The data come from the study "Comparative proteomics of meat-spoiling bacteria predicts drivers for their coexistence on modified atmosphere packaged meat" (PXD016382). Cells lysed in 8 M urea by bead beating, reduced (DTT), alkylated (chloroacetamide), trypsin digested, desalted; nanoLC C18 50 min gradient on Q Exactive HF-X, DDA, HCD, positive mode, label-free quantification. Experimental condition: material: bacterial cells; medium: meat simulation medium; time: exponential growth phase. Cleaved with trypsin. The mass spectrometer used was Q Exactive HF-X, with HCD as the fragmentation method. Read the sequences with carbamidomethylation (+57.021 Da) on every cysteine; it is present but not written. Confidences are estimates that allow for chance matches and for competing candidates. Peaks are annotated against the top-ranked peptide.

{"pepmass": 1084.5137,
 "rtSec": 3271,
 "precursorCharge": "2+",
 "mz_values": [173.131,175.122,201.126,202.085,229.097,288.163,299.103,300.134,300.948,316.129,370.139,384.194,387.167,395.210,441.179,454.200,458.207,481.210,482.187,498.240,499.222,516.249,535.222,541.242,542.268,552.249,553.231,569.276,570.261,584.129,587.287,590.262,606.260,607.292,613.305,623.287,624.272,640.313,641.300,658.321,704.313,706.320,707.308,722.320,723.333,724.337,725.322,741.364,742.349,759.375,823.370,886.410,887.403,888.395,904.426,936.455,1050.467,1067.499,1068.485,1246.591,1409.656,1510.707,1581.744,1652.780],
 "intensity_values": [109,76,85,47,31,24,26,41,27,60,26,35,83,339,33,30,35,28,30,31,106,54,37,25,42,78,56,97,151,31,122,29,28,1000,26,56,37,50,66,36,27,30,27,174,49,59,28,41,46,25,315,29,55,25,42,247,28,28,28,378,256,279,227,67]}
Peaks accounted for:
175.122: y1+
395.210: y3+
607.292: y5+
722.320: y6+
823.370: y7+
936.455: y8+
542.268: y9++
1246.591: y10+
1409.656: y11+
1510.707: y12+
1581.744: y13+
1652.780: y14+
201.126: b2+
288.163: b3+
516.249: b5+
587.287: b6+
658.321: b7+
759.375: b8+
590.262: y5-NH3+
704.313: y6-H2O+
384.194: b4-H2O+
498.240: b5-H2O+
499.222: b5-NH3+
569.276: b6-H2O+
570.261: b6-NH3+
640.313: b7-H2O+
641.300: b7-NH3+
741.364: b8-H2O+
742.349: b8-NH3+
904.426: b9-H2O+
1067.499: b10-H2O+
1068.485: b10-NH3+
173.131: a2+
202.085: internal SN
229.097: internal NN
300.134: internal NNA
316.129: internal SNN
387.167: internal SNNA
Likeliest peptide: SLSNNAATYYFITDPDGYR
Conf.: 99%
Alternative assignments: -
Molecular formula: C97H138N24O33
Calculated mass: 2166.9858 Da
Precursor mass error: +12.5 ppm
Matched intensity: 84%
Bond coverage: 14 of 18
Measured neutral mass: 2167.013 Da
Stretches of unproven order: S1-L2, P15-D16, G17-Y18